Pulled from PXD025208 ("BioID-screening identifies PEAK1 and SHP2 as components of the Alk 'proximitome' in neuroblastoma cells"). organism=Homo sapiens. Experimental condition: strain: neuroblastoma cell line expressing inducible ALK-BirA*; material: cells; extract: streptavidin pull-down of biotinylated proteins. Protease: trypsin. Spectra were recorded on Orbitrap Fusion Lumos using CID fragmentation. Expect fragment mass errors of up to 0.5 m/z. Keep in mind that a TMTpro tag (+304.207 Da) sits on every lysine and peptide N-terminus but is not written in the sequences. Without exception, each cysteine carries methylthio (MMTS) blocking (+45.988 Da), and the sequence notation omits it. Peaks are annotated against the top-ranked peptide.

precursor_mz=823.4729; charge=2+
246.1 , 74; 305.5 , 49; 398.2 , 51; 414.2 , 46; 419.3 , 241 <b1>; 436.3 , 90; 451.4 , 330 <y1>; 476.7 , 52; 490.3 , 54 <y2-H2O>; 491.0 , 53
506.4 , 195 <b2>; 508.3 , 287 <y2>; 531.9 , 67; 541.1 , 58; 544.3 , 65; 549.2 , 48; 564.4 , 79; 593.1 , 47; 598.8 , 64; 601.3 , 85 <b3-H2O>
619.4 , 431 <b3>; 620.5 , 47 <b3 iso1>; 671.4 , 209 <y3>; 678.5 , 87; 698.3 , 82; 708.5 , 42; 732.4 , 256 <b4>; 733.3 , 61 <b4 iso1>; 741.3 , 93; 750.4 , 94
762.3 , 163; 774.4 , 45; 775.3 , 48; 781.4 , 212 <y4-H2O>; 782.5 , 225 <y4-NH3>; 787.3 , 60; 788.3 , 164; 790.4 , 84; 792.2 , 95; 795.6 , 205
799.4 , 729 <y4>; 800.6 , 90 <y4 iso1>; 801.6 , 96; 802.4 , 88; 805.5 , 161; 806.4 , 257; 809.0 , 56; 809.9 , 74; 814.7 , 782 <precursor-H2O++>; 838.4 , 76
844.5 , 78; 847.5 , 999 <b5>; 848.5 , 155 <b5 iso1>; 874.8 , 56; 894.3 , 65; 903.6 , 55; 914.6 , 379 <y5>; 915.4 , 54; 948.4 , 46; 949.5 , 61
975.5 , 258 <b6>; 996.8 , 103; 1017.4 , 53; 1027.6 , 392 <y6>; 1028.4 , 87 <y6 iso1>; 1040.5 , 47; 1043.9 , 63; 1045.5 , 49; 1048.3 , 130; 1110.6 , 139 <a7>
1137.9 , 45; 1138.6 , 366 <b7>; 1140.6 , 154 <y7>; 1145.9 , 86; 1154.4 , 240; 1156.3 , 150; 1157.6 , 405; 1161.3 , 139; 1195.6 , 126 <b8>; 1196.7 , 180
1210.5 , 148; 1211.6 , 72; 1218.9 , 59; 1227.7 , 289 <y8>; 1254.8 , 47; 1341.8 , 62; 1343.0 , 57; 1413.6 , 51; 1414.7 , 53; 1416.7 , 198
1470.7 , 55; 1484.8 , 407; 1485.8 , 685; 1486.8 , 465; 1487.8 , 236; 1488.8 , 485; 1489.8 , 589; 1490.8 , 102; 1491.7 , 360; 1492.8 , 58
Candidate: NSILDQYGK, probability 0.99
Modified residues: only the fixed ones
Calculated mass: 1644.9332 Da
Precursor mass error: -1.2 ppm
Backbone bonds with an ion: 8 of 8
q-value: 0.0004
From protein: Protein ELYS (AHCTF1, Q8WYP5)
Precursor neutral mass: 1644.931 Da